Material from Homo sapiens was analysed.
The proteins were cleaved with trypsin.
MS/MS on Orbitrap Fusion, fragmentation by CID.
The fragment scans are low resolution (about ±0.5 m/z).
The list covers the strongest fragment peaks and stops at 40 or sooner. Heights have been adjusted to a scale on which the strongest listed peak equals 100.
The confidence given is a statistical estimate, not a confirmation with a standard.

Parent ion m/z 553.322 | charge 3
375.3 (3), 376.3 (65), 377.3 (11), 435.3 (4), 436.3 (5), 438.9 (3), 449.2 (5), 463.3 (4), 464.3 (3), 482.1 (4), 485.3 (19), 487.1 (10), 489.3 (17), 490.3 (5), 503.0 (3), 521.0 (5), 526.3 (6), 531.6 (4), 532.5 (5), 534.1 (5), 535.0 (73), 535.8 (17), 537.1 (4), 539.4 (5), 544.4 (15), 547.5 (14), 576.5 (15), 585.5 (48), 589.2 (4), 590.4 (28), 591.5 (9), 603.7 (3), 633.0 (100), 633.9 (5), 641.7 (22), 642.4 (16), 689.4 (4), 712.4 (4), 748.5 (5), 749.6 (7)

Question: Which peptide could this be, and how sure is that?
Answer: {"[TMT6plex]-EPGAGAQEVTLK[TMT6plex]": "99%"}

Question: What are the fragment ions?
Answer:
376.3  y1 +K[TMT6plex]
489.3  y2 +L
590.4  y3 +T
689.4  y4 +V
712.4  b6
535.0  b9++ +QEV
585.5  b10++ +T
576.5  b10-H2O++
633.0  b11-H2O++
485.3  a3 or b8++
547.5  p-H2O+++
377.3  y1 13C
490.3  y2 13C
591.5  y3 13C

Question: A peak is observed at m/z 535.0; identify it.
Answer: m/z 535.0 corresponds to b9++, i.e. the first 9 residues (EPGAGAQEV), charge 2+.